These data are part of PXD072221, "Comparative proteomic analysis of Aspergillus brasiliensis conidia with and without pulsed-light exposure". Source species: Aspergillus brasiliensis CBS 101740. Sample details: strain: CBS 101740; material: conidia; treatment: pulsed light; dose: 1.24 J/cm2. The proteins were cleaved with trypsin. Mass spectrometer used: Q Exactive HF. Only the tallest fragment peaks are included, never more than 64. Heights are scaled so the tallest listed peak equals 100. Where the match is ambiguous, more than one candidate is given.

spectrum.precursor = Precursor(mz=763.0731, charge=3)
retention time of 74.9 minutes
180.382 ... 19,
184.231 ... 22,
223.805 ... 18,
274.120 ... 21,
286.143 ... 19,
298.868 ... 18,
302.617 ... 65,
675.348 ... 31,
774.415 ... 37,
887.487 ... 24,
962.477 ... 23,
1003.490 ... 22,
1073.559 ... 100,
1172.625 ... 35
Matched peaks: 675.35: y6 | 774.42: y7 | 887.49: y8 | 1073.56: y10 | 1172.63: y11 | 274.12: b3-H2O
Putative peptide: FGSILNAQGNLVGELVEGDAKR
Confidence: 0.60
Close rivals: none of these - 0.40